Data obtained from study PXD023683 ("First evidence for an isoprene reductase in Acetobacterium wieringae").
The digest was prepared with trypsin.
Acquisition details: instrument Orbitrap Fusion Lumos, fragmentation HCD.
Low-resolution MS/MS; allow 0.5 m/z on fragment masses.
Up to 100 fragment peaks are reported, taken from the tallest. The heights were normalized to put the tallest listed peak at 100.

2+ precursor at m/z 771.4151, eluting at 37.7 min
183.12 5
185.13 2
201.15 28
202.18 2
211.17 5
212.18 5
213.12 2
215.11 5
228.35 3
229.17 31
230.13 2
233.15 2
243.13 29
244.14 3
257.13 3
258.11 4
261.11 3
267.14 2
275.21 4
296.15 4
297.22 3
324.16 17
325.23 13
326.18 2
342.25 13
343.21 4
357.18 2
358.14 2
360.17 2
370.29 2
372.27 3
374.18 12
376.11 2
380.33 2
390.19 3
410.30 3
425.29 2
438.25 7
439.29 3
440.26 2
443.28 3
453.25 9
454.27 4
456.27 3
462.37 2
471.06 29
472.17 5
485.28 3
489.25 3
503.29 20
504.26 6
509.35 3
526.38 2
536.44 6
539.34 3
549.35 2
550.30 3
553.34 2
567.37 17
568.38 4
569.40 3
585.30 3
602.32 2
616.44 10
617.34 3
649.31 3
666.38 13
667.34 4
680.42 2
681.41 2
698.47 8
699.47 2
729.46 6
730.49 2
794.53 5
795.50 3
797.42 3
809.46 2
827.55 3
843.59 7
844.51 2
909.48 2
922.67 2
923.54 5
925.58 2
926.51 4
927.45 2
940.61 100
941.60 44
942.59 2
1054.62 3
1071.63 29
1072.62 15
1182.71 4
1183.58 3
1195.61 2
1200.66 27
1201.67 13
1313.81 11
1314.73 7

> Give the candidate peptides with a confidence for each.
1. EVIEMPNLIEVQK (confidence 0.99)

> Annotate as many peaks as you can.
[(275.21, "y2"), (374.18, "y3"), (503.29, "y4"), (616.44, "y5"), (729.46, "y6"), (843.59, "y7"), (940.61, "y8"), (471.06, "y8++"), (1071.63, "y9"), (1200.66, "y10"), (1313.81, "y11"), (229.17, "b2"), (342.25, "b3"), (602.32, "b5"), (926.51, "b8"), (485.28, "y4-H2O"), (923.54, "y8-NH3"), (1054.62, "y9-NH3"), (1182.71, "y10-H2O"), (211.17, "b2-H2O"), (324.16, "b3-H2O"), (453.25, "b4-H2O"), (681.41, "b6-H2O"), (909.48, "b8-NH3"), (201.15, "a2"), (443.28, "a4"), (504.26, "y4 M+1"), (617.34, "y5 M+1"), (730.49, "y6 M+1"), (844.51, "y7 M+1"), (927.45, "b8 M+1"), (941.60, "y8 M+1"), (1072.62, "y9 M+1"), (1201.67, "y10 M+1"), (1314.73, "y11 M+1")]